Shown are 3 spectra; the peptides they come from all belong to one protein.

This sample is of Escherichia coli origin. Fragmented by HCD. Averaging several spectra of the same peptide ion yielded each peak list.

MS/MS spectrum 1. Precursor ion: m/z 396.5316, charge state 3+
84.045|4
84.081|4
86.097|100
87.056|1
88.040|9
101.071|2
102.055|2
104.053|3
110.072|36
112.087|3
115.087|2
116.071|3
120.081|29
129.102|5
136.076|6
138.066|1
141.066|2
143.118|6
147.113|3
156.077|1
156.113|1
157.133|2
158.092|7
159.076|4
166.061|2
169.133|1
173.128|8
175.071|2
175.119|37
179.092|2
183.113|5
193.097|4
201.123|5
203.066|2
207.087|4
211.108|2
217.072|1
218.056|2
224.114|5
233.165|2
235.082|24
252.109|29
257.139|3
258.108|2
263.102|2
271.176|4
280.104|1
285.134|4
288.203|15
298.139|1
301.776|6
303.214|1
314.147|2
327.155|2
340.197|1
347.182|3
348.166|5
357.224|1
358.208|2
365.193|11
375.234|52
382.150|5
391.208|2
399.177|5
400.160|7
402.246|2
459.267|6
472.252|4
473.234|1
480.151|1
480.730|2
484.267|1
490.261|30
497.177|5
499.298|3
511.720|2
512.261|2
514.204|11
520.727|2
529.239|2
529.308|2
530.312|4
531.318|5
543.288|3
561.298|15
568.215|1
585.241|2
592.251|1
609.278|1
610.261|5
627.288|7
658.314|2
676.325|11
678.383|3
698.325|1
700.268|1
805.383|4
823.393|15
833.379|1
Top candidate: LNHFDADSLR
Posterior probability: 99%
Alternative assignments: none in contention
Assigned peaks:
86.097,imm(L/I)
87.056,imm(N)
88.040,imm(D)
110.072,imm(H)
112.087,imm(R-NH3)
120.081,imm(F)
158.092,y1-NH3+
173.128,int. SL-CO
175.071,int. DS-CO
175.119,y1+
183.113,int. SL-H2O
201.123,int. SL
203.066,int. DS
211.108,b2-NH3+
224.114,int. NH-CO
252.109,int. NH
257.139,int. HF-CO
263.102,int. FD
271.176,y2-NH3+
285.134,int. HF
288.203,y2+
314.147,b5++
347.182,b3-H2O+
348.166,b3-NH3+
357.224,y3-H2O+
358.208,y3-NH3+
365.193,b3+
375.234,y3+
399.177,int. NHF
400.160,int. HFD
472.252,y4-H2O+
473.234,y4-NH3+
480.730,y8++
484.267,a4+
490.261,y4+
512.261,b4+
514.204,int. NHFD
529.239,y9-NH3++
543.288,y5-H2O+
561.298,y5+
609.278,b5-H2O+
610.261,b5-NH3+
627.288,b5+
658.314,y6-H2O+
676.325,y6+
698.325,b6+
805.383,y7-H2O+
823.393,y7+

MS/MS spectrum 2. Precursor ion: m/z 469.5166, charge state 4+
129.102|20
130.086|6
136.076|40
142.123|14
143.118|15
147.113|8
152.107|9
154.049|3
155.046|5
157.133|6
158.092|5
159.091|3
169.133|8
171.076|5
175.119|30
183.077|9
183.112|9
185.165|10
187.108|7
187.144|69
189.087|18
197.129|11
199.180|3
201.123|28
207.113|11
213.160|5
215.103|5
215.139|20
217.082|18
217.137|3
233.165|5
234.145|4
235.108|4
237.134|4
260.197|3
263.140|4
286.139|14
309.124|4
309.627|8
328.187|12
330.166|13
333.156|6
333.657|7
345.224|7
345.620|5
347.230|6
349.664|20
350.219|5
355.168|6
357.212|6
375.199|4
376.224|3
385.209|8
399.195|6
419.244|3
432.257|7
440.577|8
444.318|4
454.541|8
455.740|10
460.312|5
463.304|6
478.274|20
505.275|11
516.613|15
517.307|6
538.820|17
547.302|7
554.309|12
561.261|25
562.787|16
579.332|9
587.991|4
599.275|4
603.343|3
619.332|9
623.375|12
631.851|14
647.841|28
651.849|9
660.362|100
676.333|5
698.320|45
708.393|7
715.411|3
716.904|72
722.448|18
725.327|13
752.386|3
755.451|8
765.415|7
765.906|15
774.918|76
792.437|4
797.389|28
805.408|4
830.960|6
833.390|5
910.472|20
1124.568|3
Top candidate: LTLDLGGEKRNVFSGIR
Posterior probability: 99%
Alternative assignments: none in contention
Assigned peaks:
158.092,y1-NH3+
175.119,y1+
187.144,a2+
197.129,b2-H2O+
207.113,int. FS-CO
215.139,b2+
235.108,int. FS
286.139,int. DLG
330.166,int. TLD
345.224,y3+
432.257,y4+
440.577,y12+++
478.274,y13+++
516.613,y14+++
538.820,y9++
554.309,y15+++
587.991,y16+++
603.343,y10++
631.851,y11++
651.849,y12-NH3++
660.362,y12++
708.393,y13-NH3++
716.904,y13++
765.415,y14-H2O++
792.437,y7+
830.960,y15++

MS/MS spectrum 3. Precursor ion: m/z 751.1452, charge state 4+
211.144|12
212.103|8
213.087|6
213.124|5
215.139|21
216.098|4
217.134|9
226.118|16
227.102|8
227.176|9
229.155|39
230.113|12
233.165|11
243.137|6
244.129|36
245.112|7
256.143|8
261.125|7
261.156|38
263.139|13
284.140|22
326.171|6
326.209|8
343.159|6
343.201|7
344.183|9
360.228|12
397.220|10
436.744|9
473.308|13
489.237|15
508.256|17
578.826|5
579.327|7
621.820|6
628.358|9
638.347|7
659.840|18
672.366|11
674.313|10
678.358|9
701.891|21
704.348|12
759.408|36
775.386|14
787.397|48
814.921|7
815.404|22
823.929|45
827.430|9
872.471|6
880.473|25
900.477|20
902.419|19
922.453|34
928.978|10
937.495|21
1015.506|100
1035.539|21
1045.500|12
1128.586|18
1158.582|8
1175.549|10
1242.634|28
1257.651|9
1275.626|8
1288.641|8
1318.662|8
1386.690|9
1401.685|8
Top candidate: LSSRIDDIDLNLEDFVQRVNADIVNK
Posterior probability: 99%
Alternative assignments: none in contention
Assigned peaks:
215.139,int. LE-CO
243.137,int. LE
244.129,y2-NH3+
261.156,y2+
343.159,int. DLN
343.201,y3-NH3+
360.228,y3+
436.744,y8++
473.308,y4+
508.256,b9++
578.826,y10++
579.327,y10++ M+1
621.820,b11++
628.358,y11++
672.366,b6+
678.358,b12++
701.891,y12++
759.408,y13++
787.397,b7+
814.921,y14-H2O++
815.404,y14-NH3++
823.929,y14++
872.471,y8+
880.473,y15++
900.477,b8+
928.978,y16-NH3++
937.495,y16++
1015.506,b9+
1128.586,b10+
1242.634,b11+

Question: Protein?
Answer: Methionine--tRNA ligase (metG, P00959).

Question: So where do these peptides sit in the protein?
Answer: LNHFDADSLR (348-357), LSSRIDDIDLNLEDFVQRVNADIVNK (364-389), LTLDLGGEKRNVFSGIR (601-617).

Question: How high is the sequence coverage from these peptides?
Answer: Together they cover 53 out of 677 residues (8%).